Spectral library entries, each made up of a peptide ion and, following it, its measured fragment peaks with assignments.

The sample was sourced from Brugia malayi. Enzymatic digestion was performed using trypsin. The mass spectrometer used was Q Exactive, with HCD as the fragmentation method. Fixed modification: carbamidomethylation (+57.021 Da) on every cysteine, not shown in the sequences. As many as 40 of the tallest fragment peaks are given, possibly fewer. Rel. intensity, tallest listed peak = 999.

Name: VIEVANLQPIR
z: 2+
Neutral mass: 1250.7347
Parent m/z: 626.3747
mz           rel. int.    Annotation
--------------------------------------
102.055      60           Imm-E
120.081      157
129.102      52
136.075      69
158.092      67           y(1)-NH3
171.112      55           int(VA)
175.119      292          y(1)
183.112      134
183.149      155          int(PI-CO)
185.164      999          a(2)
186.087      162          int(AN)
200.139      59
201.123      157          int(EV-CO)
208.108      50
211.107      52           int(EV-H2O)
211.144      67           int(PI)
213.159      465          b(2)
215.139      66           int(IE-CO)
229.118      74           int(EV)
243.133      140          int(IE)
251.121      76
254.149      61
271.176      63           y(2)-NH3
282.144      51
285.155      71           int(VAN)
299.171      69           int(ANL)
342.201      286          b(3)
351.166      46
368.229      173          y(3)-NH3
385.255      410          y(3)
441.270      52           b(4)
495.303      45           y(4)-H2O
496.285      47           y(4)-NH3
509.271      53
513.313      172          y(4)
740.439      283          y(6)
811.476      471          y(7)
910.545      297          y(8)
973.410      49
1039.588     491          y(9)
Match confidence: 0.99

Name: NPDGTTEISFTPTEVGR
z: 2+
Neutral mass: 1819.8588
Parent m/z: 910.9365
mz           rel. int.    Annotation
--------------------------------------
120.081      346          Imm-F
167.081      130
175.119      240          y(1)
181.097      207          int(TP-H2O)
184.108      128          a(2)
185.092      248          int(PD-CO)
195.076      564          b(2)-NH3
199.107      131          int(TP)
212.102      254          b(2)
213.087      341          int(PD)
215.113      117          y(2)-NH3
231.097      180          int(TE)
232.140      251          y(2)
268.092      156
270.108      179          int(PDG)
280.092      121
292.092      448
293.076      195
309.119      129          b(3)-H2O
310.103      278          b(3)-NH3
310.138      162          int(PTE-H2O)
328.149      172          int(PTE)
331.208      321          y(3)
353.144      251
367.124      138          b(4)-NH3
371.155      119          int(PDGT)
468.170      138          b(5)-NH3
485.199      136          b(5)
658.350      810          y(6)
715.285      135          b(7)
759.397      430          y(7)
828.370      199          b(8)
853.914      157          y(16)++
901.929      328          precursor-H2O++
906.467      355          y(8)
993.498      999          y(9)
1106.582     468          y(10)
1235.623     230          y(11)
1336.672     240          y(12)
1494.740     175          y(14)
Match confidence: 0.99

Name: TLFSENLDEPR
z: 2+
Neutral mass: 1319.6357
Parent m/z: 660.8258
mz           rel. int.    Annotation
--------------------------------------
101.071      123
102.055      239          Imm-E
110.071      269
113.071      109
120.081      596          Imm-F
127.050      86
130.050      73
133.043      73
136.075      159
142.122      55
143.118      72
145.060      95
158.092      62           y(1)-NH3
171.076      100
173.055      139
175.118      181          y(1)
185.092      53
187.071      59
187.144      999          a(2)
189.086      78           int(SE-CO)
207.112      58           int(FS-CO)
213.086      71
215.138      282          b(2)
217.081      108          int(SE)
235.107      57           int(FS)
255.144      102          y(2)-NH3
272.171      535          y(2)
285.134      63
324.100      55
342.111      133
401.213      109          y(3)
516.240      97           y(4)
553.759      66           y(9)++
629.324      52           y(5)
743.366      134          y(6)
803.410      53
839.859      84
872.408      89           y(7)
959.440      254          y(8)
1106.508     286          y(9)
Match confidence: 0.99